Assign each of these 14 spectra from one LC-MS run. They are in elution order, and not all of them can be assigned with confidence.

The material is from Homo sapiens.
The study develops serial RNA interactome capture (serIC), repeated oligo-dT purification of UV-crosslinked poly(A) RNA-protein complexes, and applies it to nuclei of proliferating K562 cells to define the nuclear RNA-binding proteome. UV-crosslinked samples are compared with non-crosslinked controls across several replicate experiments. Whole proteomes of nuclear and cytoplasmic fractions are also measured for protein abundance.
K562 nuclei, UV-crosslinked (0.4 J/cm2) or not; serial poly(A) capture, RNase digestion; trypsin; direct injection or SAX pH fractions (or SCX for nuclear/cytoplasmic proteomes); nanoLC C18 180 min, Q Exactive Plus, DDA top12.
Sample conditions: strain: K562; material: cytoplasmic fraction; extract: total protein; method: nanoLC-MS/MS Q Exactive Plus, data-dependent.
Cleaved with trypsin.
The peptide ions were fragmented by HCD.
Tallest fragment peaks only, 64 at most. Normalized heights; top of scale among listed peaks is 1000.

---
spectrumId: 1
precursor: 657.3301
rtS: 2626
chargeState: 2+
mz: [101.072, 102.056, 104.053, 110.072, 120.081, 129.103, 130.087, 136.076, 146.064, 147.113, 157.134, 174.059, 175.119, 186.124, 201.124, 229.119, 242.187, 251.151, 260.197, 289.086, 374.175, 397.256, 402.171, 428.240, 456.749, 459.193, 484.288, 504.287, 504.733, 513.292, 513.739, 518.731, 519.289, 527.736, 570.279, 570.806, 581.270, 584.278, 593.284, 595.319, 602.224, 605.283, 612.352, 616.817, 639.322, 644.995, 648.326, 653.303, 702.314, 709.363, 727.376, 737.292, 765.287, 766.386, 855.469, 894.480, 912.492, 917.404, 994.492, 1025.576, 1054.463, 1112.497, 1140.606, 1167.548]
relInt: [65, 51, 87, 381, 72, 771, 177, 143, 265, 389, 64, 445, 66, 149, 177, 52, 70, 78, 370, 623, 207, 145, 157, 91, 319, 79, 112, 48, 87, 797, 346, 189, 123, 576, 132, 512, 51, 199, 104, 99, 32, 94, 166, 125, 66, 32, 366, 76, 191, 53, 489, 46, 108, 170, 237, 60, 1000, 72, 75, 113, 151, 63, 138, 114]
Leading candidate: (ac)-MDLGKDQSHLK [99%]
Assigned peaks: 147.113 y1+ +K; 260.197 y2+ +L; 397.256 y3+ +H; 484.288 y4+ +S; 612.352 y5+ +Q; 727.376 y6+ +D; 855.469 y7+ +K; 428.240 y7++; 912.492 y8+ +G; 456.749 y8++; 1025.576 y9+ +L; 513.292 y9++; 1140.606 y10+ +D; 570.806 y10++; 174.059 b1+ +(ac)-M; 289.086 b2+ +D; 402.171 b3+ +L; 459.193 b4+ +G; 702.314 b6+ +KD; 917.404 b8+ +QS; 1054.463 b9+ +H; 527.736 b9++; 1167.548 b10+ +L; 584.278 b10++; 129.103 y1-H2O+; 130.087 y1-NH3+; 242.187 y2-H2O+; 595.319 y5-NH3+; 709.363 y6-H2O+; 894.480 y8-H2O+; 504.287 y9-H2O++; 518.731 b9-H2O++; 146.064 a1+; 374.175 a3+; 648.326 precursor-H2O++; 186.124 int(GK); 201.124 int(DL-CO); 229.119 int(DL); 251.151 int(HL); 101.072 Imm-Q; 104.053 Imm-M; 110.072 Imm-H

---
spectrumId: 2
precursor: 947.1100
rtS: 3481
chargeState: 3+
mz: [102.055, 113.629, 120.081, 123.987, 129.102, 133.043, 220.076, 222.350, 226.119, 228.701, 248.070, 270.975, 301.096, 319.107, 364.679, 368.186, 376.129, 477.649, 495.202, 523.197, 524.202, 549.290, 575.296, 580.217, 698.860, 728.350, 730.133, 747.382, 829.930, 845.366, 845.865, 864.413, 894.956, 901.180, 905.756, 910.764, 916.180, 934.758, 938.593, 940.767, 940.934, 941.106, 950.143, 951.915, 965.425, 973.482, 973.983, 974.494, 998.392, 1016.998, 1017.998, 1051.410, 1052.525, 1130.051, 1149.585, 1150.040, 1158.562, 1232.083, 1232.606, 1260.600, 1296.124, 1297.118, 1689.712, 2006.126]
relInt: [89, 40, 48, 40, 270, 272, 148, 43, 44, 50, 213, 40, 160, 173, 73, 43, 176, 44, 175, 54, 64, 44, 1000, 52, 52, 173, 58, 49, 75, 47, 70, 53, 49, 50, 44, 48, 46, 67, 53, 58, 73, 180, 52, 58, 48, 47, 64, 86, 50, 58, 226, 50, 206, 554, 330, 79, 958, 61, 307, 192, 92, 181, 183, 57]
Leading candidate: C(cam)SAGFGPESSAERPAGQPPGAVPC(cam)AQPR selected as M+1 [90%]
Assigned peaks: 728.350 y6+; 364.679 y6++; 1052.525 y10+; 1149.585 y11+ +P; 575.296 y11++; 829.930 y16++; 973.482 y19++ +SAE; 1016.998 y20++ +S; 1130.051 y22++ +PE; 1158.562 y23++ +G; 1232.083 y24++ +F; 1260.600 y25++ +G; 1296.124 y26++ +A; 864.413 y26+++; 248.070 b2+ +C(cam)S; 319.107 b3+ +A; 376.129 b4+ +G; 523.197 b5+ +F; 580.217 b6+ +G; 1051.410 b11+; 845.366 b17++; 1150.040 y23-NH3++; 301.096 b3-H2O+; 133.043 a1+; 220.076 a2+; 495.202 a5+; 940.767 precursor-H2O+++; 226.119 int(QP); 102.055 Imm-E; 120.081 Imm-F; 524.202 b5+ isotope; 845.865 b17++ isotope; 941.106 precursor-H2O+++ isotope; 973.983 y19++ isotope

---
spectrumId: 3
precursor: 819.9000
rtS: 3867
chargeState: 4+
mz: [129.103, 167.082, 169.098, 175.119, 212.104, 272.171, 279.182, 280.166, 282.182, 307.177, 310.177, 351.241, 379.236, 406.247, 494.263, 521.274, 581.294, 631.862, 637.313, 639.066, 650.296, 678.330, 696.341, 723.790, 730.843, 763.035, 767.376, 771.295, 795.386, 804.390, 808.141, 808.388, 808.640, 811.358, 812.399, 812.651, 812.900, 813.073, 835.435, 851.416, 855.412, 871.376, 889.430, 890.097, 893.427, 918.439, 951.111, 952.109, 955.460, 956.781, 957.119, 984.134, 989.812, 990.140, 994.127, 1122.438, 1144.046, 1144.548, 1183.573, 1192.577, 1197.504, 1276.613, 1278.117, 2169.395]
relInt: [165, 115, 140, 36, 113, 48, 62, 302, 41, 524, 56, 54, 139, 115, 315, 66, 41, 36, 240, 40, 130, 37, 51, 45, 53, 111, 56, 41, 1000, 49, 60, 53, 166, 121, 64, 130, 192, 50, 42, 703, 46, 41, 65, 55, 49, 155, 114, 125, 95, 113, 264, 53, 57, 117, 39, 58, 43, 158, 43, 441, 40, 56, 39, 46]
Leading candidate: (ac)-PGLVDSNPAPPESQEKKPLKPC(cam)C(cam)AC(cam)PETK [90%]
Assigned peaks: 1122.438 y9+; 730.843 y12++ +PLK; 1144.046 y19++; 763.035 y19+++; 1192.577 y20++ +P; 795.386 y20+++; 1276.613 y22++ +PA; 851.416 y22+++; 889.430 y23+++ +N; 918.439 y24+++ +S; 956.781 y25+++ +D; 989.812 y26+++ +V; 310.177 b3+ +(ac)-PGL; 893.427 b9+; 129.103 y1-H2O+; 1183.573 y20-H2O++; 804.390 b8-H2O+; 1278.117 b23-NH3++; 169.098 a2+; 282.182 a3+; 212.104 int(NP); 957.119 y25+++ isotope; 990.140 y26+++ isotope

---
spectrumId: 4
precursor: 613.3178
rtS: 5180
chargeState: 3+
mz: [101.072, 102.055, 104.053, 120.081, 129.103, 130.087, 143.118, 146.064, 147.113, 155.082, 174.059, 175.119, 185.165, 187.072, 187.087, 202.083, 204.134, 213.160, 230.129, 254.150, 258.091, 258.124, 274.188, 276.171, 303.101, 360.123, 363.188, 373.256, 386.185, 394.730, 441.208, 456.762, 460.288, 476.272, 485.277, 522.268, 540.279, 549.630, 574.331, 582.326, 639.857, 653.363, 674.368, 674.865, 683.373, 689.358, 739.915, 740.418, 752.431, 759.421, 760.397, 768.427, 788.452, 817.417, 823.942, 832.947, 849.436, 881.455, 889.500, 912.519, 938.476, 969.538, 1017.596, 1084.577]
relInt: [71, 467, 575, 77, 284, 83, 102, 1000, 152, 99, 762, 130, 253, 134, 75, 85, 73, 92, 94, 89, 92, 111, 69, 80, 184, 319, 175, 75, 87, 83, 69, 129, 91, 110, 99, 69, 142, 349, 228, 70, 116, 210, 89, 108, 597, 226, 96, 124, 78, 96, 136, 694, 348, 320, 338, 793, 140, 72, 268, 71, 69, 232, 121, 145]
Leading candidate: (ac)-MEGISNFKTPSKLSEK [99%]
Assigned peaks: 147.113 y1+ +K; 363.188 y3+ +SE; 476.272 y4+ +L; 788.452 y7+ +PSK; 394.730 y7++; 889.500 y8+ +T; 1017.596 y9+ +K; 639.857 y11++ +NF; 683.373 y12++ +S; 739.915 y13++ +I; 768.427 y14++ +G; 832.947 y15++ +E; 174.059 b1+ +(ac)-M; 303.101 b2+ +E; 360.123 b3+ +G; 129.103 y1-H2O+; 130.087 y1-NH3+; 230.129 y4-NH3++; 674.368 y6-NH3+; 674.865 y12-NH3++; 759.421 y14-H2O++; 823.942 y15-H2O++; 146.064 a1+; 187.072 int(EG); 202.083 int(SN); 276.171 int(FK); 102.055 Imm-E; 104.053 Imm-M; 120.081 Imm-F; 740.418 y13++ isotope

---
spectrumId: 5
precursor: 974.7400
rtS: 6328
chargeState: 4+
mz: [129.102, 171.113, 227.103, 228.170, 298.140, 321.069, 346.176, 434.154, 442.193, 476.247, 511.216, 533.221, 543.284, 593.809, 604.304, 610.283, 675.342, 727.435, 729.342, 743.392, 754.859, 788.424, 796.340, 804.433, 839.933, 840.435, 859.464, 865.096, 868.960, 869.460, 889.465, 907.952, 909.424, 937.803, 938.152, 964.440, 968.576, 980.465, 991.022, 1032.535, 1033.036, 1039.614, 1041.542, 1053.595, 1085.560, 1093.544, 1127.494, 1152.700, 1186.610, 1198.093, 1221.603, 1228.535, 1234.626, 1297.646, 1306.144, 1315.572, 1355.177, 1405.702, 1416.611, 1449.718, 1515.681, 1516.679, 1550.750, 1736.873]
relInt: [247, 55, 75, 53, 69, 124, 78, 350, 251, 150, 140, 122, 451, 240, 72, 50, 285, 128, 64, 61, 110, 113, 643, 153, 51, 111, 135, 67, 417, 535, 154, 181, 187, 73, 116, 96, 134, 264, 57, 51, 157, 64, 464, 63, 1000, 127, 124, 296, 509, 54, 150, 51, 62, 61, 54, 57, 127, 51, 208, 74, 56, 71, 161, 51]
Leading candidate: SSVKTPKPVEPAASDLEPFTPTDQ(deam)SVTPEAIAQGGQSK [75%]; SSVKTPKPVEPAASDLEPFTPTDQSVTPEAIAQGGQSK selected as M+1 [10%]
Assigned peaks, assuming the first: 476.247 y5+; 604.304 y6+ +Q; 675.342 y7+ +A; 788.424 y8+ +I; 859.464 y9+ +A; 1085.560 y11+ +PE; 543.284 y11++; 1186.610 y12+ +T; 593.809 y12++; 907.952 y18++; 1053.595 b10+; 804.433 b16++; 868.960 b17++ +E; 991.022 b19++ +PF; 1041.542 b20++ +T; 1198.093 b23++ +PTD; 1306.144 b25++ +Q(deam)S; 937.803 b27+++ +VT; 1221.603 b36+++; 129.102 y1-H2O+; 1032.535 b20-H2O++; 1033.036 b20-NH3++; 1297.646 b25-NH3++; 227.103 int(EP); 228.170 int(VK); 298.140 int(EPA); 346.176 int(PFT); 442.193 int(PAASD); 869.460 b17++ isotope
Likely interfering peptide: AVVKTDIQIALPSGC(cam)YGR/2 at m/z 974.52, with 171.113 b2+; 727.435 b7+; 796.340 y7+; 909.424 y8+; 968.576 b9+; 980.465 y9+; 1039.614 b10+; 1093.544 y10+; 1152.700 b11+; 1449.718 y13+

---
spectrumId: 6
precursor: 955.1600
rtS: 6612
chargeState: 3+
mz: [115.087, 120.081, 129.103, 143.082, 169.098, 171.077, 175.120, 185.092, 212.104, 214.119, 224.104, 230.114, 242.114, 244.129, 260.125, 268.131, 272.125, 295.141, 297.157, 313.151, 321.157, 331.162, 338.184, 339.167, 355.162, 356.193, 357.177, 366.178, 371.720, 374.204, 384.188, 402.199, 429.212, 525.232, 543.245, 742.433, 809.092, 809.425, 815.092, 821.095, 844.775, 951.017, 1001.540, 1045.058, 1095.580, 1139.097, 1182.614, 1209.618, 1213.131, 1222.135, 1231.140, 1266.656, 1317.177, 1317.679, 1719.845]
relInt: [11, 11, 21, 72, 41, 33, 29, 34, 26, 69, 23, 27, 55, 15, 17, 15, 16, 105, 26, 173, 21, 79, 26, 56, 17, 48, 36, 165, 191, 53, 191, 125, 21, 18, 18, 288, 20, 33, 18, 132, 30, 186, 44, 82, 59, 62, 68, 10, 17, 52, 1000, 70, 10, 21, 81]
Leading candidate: AASTAPSSTSTPAASSAGLIYIDPSNLRR selected as M+1 [90%]
Assigned peaks: 175.120 y1+ +R; 742.433 y6+; 371.720 y6++; 951.017 y18++; 1001.540 y19++ +T; 1045.058 y20++ +S; 1095.580 y21++ +T; 1139.097 y22++ +S; 1182.614 y23++ +S; 1231.140 y24++ +P; 1266.656 y25++ +A; 1317.177 y26++ +T; 143.082 b2+ +AA; 230.114 b3+ +S; 331.162 b4+ +T; 402.199 b5+ +A; 1222.135 y24-H2O++; 212.104 b3-H2O+; 313.151 b4-H2O+; 384.188 b5-H2O+; 115.087 a2+; 374.204 a5+; 169.098 int(AP); 185.092 int(PS); 242.114 int(AST-H2O); 260.125 int(AST); 272.125 int(PSS); 357.177 int(STAP); 1317.679 y26++ isotope

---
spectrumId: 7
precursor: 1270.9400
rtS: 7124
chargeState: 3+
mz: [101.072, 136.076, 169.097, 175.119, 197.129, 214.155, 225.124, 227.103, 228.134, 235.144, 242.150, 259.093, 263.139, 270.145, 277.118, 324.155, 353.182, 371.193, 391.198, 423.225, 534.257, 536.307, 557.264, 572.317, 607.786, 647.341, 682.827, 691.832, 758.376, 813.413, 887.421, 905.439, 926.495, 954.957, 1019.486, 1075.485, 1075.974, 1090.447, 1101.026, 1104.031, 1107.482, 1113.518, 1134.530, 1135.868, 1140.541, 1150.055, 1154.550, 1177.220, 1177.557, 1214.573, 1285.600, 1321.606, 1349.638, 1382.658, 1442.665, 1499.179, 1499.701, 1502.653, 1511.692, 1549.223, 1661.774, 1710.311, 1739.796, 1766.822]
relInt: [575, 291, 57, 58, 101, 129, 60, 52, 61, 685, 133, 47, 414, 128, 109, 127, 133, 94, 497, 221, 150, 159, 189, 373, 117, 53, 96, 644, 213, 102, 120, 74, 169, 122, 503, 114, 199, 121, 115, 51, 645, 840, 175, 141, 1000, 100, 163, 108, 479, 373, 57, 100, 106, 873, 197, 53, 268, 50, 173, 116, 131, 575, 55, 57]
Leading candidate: YVQPPEVIGPMRPEQFSDEVEPATPEEGEPATQR selected as M+1 [90%]
Assigned peaks: 175.119 y1+ +R; 572.317 y5+; 758.376 y7+ +GE; 887.421 y8+ +E; 1113.518 y10+ +PE; 557.264 y10++; 1214.573 y11+ +T; 607.786 y11++; 1285.600 y12+ +A; 1382.658 y13+ +P; 691.832 y13++; 1511.692 y14+ +E; 1739.796 y16+ +EV; 1442.665 y26++; 1499.179 y27++ +I; 1661.774 y30++ +PEV; 1710.311 y31++ +P; 1140.541 y31+++; 263.139 b2+ +YV; 391.198 b3+ +Q; 813.413 b7+; 926.495 b8+ +I; 1150.055 b20++; 682.827 y13-H2O++; 235.144 a2+; 169.097 int(PA); 227.103 int(PE); 228.134 int(VQ); 259.093 int(EE); 270.145 int(PAT); 324.155 int(PPE); 423.225 int(PPEV); 536.307 int(PPEVI); 101.072 Imm-Q; 136.076 Imm-Y

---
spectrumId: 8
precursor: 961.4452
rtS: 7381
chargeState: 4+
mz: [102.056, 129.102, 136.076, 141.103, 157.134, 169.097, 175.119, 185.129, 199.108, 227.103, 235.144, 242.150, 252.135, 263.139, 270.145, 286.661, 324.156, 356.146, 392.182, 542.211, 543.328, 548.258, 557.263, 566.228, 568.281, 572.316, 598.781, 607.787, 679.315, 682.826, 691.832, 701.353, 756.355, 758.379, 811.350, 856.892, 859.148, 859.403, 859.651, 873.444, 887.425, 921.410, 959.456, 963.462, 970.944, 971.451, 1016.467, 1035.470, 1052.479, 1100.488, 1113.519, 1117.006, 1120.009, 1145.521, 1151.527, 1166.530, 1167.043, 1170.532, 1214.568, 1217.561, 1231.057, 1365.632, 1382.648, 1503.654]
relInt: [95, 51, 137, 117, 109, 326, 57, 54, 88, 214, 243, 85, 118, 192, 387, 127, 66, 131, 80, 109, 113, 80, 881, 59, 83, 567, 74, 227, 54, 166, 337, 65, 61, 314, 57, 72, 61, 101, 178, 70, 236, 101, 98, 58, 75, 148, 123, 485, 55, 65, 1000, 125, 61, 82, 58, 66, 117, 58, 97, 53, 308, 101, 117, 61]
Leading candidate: YVEPPEMIGPMRPEQFSDEVEPATPEEGEPATQR [70%]; YVQ(deam)PPEMIGPMRPEQFSDEVEPATPEEGEPATQR [20%]
Assigned peaks, assuming the first: 175.119 y1+ +R; 572.316 y5+; 286.661 y5++; 701.353 y6+ +E; 758.379 y7+ +G; 887.425 y8+ +E; 557.263 y10++ +PE; 1214.568 y11+ +T; 607.787 y11++; 1382.648 y13+ +PA; 691.832 y13++; 756.355 y14++ +E; 263.139 b2+ +YV; 392.182 b3+ +E; 959.456 b8+; 1052.479 b18++; 1117.006 b19++ +E; 1166.530 b20++ +V; 1231.057 b21++ +E; 1365.632 b24++ +PAT; 548.258 y10-H2O++; 598.781 y11-H2O++; 682.826 y13-H2O++; 1100.488 y20-NH3++; 568.281 b5-H2O+; 235.144 a2+; 141.103 int(PA-CO); 169.097 int(PA); 199.108 int(TP); 227.103 int(EP); 252.135 int(PAT-H2O); 270.145 int(PAT); 324.156 int(EPP); 356.146 int(PEE); 542.211 int(PEEGE); 102.056 Imm-E; 136.076 Imm-Y

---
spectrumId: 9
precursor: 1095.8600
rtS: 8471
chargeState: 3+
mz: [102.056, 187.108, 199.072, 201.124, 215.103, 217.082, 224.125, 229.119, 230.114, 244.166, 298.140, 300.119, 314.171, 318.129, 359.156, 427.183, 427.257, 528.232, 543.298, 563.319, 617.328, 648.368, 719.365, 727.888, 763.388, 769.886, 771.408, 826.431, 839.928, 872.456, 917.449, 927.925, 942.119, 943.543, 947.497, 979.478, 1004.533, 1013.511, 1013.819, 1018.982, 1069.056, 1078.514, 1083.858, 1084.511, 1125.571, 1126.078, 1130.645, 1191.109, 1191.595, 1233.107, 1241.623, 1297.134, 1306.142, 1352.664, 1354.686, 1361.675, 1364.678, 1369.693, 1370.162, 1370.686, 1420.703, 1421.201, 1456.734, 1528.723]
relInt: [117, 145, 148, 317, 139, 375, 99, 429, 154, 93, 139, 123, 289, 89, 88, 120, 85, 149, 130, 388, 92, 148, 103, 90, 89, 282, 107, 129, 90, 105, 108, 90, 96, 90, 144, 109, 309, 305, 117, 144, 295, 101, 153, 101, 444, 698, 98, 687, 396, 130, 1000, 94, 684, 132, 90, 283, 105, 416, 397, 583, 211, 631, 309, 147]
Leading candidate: EVSETQETMNELELLTEQSTTKDSTTLAR selected as M+1 [85%]
Assigned peaks: 648.368 y6+; 763.388 y7+ +D; 719.365 y13++; 769.886 y14++ +T; 826.431 y15++ +L; 947.497 y17++ +EL; 1125.571 y20++ +NEL; 1191.109 y21++ +M; 1241.623 y22++ +T; 1306.142 y23++ +E; 1370.162 y24++ +Q; 1420.703 y25++ +T; 1528.723 y27++ +SE; 229.119 b2+ +EV; 1233.107 y22-NH3++; 1297.134 y23-H2O++; 1361.675 y24-NH3++; 298.140 b3-H2O+; 427.183 b4-H2O+; 528.232 b5-H2O+; 102.056 a1+; 201.124 a2+; 187.108 int(VS); 199.072 int(SE-H2O); 217.082 int(SE); 230.114 int(TQ); 300.119 int(SET-H2O); 318.129 int(SET); 359.156 int(ETQ); 1126.078 y20++ isotope; 1421.201 y25++ isotope

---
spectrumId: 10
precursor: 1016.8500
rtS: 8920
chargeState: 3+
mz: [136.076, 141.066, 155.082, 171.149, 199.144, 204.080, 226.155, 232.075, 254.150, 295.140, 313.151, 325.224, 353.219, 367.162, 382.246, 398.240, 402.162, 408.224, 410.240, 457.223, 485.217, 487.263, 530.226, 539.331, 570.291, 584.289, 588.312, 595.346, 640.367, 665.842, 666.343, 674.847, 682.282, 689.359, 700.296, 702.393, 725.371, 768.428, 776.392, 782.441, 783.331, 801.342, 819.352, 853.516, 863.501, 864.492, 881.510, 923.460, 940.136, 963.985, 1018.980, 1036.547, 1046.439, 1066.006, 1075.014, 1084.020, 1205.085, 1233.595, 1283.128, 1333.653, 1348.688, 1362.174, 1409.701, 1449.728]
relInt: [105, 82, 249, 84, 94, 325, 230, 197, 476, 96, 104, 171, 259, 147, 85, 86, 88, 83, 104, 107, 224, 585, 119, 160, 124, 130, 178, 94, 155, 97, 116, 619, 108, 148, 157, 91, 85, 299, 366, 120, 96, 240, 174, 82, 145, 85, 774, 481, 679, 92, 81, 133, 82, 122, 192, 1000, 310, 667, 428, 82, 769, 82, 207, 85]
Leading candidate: VVLGDGVQLPPGDYSTTPGGTLFSTTPGGTR selected as M+1 [90%]
Assigned peaks: 487.263 y5+; 588.312 y6+ +T; 689.359 y7+ +T; 776.392 y8+ +S; 923.460 y9+ +F; 1036.547 y10+ +L; 1348.688 y14+; 674.847 y14++; 1449.728 y15+ +T; 725.371 y15++; 1084.020 y22++; 199.144 b2+ +VV; 640.367 b7+; 768.428 b8+ +Q; 881.510 b9+ +L; 665.842 y14-H2O++; 1075.014 y22-H2O++; 863.501 b9-H2O+; 864.492 b9-NH3+; 171.149 a2+; 853.516 a9+; 155.082 int(PG); 313.151 int(TPGG); 367.162 int(PPGD); 398.240 int(GVQL); 530.226 int(PPGDY); 136.076 Imm-Y; 666.343 y14-H2O++ isotope

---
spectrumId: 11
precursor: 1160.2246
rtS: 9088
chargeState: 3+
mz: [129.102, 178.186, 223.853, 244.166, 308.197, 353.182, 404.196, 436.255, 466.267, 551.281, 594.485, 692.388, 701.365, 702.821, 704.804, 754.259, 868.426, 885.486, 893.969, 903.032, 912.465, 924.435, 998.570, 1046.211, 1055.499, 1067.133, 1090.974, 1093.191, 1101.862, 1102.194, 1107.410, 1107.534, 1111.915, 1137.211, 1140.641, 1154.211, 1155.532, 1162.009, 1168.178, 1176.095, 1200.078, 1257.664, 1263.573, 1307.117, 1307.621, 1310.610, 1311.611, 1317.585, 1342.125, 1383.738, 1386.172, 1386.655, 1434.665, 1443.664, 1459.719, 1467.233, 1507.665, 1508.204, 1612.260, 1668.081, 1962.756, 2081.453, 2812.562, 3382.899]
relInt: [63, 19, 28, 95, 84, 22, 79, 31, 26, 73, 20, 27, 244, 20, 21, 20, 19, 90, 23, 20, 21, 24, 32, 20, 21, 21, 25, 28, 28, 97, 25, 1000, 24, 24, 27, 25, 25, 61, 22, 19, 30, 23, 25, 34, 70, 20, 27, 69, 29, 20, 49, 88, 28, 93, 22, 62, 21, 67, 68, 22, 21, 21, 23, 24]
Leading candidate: ASPPLQDSASQTYESMC(cam)LEKDAALALPSLC(cam)PK [90%]
Assigned peaks: 244.166 y2+ +PK; 404.196 y3+ +C(cam); 701.365 y6+ +PSL; 885.486 y8+ +AL; 998.570 y9+ +L; 1140.641 y11+ +AA; 692.388 y13++ +KD; 1612.260 y29++; 1107.534 y30+++ +P; 353.182 b4+; 466.267 b5+ +L; 129.102 y1-H2O+; 1434.665 y26-NH3++; 1154.211 precursor-H2O+++; 308.197 int(PPL); 436.255 int(PPLQ); 551.281 int(PPLQD)

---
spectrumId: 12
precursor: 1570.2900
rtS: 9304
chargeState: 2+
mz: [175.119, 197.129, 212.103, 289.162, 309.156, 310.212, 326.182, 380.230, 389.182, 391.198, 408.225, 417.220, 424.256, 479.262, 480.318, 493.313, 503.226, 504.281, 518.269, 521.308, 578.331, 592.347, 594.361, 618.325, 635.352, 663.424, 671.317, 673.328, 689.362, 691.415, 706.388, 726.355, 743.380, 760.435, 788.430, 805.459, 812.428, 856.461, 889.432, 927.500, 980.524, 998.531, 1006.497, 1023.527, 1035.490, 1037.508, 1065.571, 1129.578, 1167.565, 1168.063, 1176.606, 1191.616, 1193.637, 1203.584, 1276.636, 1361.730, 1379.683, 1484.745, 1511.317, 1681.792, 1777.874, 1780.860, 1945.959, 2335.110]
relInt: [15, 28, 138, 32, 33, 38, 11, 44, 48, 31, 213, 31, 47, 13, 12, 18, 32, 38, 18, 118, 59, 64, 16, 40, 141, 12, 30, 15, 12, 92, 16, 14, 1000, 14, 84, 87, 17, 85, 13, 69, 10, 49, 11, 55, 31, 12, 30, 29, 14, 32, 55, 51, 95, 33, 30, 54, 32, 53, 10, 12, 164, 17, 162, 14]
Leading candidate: AVPNPVINPYQPAPPSGYFMAAIPQTQNR selected as M+1 [90%]
Assigned peaks: 175.119 y1+ +R; 289.162 y2+ +N; 417.220 y3+ +Q; 518.269 y4+ +T; 743.380 y6+ +PQ; 856.461 y7+ +I; 927.500 y8+ +A; 998.531 y9+ +A; 1129.578 y10+ +M; 1276.636 y11+ +F; 1777.874 y16+; 889.432 y16++; 1945.959 y18+ +PA; 1037.508 y19++ +Q; 1167.565 y21++ +PY; 1484.745 y27++; 479.262 b5+; 578.331 b6+ +V; 691.415 b7+ +I; 805.459 b8+ +N; 1065.571 b10+ +PY; 1193.637 b11+ +Q; 1361.730 b13+ +PA; 726.355 y6-NH3+; 980.524 y9-H2O+; 788.430 b8-NH3+; 1176.606 b11-NH3+; 663.424 a7+; 197.129 int(VP); 212.103 int(PN); 309.156 int(PNP); 310.212 int(PVI); 389.182 int(PYQ); 408.225 int(VPNP); 424.256 int(NPVI); 503.226 int(NPYQ); 521.308 int(PNPVI); 635.352 int(PNPVIN); 1168.063 y21++ isotope

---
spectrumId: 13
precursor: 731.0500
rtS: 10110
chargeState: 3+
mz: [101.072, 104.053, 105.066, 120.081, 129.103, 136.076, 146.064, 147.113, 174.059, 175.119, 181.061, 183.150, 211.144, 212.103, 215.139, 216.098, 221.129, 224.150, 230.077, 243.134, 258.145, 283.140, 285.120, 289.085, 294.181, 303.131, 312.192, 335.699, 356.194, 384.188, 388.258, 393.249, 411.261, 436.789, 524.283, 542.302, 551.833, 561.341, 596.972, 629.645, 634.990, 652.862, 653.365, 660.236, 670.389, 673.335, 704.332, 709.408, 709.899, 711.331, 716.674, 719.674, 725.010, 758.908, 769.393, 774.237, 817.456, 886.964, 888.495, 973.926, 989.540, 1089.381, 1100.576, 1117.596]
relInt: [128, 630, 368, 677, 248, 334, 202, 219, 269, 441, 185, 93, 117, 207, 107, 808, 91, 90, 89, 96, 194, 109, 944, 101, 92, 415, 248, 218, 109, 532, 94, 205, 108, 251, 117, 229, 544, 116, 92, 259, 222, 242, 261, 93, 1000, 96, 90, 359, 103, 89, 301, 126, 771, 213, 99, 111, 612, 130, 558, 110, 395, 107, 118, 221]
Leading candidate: SQSVPLTVMMQTAFPNALQK [90%]
Assigned peaks: 147.113 y1+ +K; 388.258 y3+ +LQ; 670.389 y6+ +PNA; 335.699 y6++; 817.456 y7+ +F; 888.495 y8+ +A; 989.540 y9+ +T; 1117.596 y10+ +Q; 216.098 b2+ +SQ; 303.131 b3+ +S; 129.103 y1-H2O+; 258.145 y2-NH3+; 653.365 y6-NH3+; 1100.576 y10-NH3+; 886.964 y16-NH3++; 285.120 b3-H2O+; 384.188 b4-H2O+; 183.150 int(PL-CO); 211.144 int(PL); 212.103 int(PN); 215.139 int(LT); 283.140 int(PNA); 294.181 int(PLT-H2O); 312.192 int(PLT); 411.261 int(VPLT); 524.283 int(PNALQ); 542.302 int(PLTVM); 101.072 Imm-Q; 104.053 Imm-M; 120.081 Imm-F

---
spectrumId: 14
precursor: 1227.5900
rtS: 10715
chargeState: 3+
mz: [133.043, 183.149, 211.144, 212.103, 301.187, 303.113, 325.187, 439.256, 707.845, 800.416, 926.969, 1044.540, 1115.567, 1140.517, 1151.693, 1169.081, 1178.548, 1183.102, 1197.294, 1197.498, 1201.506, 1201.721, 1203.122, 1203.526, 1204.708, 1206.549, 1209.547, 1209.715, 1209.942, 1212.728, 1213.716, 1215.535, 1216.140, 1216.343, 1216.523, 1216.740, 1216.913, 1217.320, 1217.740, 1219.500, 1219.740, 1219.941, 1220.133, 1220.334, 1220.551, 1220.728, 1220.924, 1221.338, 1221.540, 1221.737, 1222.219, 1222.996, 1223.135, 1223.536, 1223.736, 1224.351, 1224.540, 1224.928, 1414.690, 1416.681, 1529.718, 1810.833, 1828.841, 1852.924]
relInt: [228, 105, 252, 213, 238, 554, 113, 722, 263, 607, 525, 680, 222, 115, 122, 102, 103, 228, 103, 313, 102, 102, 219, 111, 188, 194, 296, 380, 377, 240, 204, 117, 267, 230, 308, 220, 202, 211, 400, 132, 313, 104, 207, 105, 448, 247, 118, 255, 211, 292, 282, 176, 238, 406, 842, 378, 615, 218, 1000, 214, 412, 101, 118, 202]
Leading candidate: AAC(cam)LPPGDHNALYVN(deam)SFPLLDPSDAPFPSLDSPGK [40%]; AAC(cam)LPPGDHN(deam)ALYVNSFPLLDPSDAPFPSLDSPGK [20%]
Assigned peaks, assuming the first: 301.187 y3+ +PGK; 800.416 y8+; 1044.540 y10+ +PF; 1115.567 y11+ +A; 1414.690 y14+ +PSD; 707.845 y14++; 1529.718 y15+ +D; 1852.924 y18+ +PLL; 926.969 y18++; 303.113 b3+ +AAC(cam); 1828.841 b17+; 1810.833 b17-H2O+; 439.256 int(PLLD); 133.043 Imm-C(cam)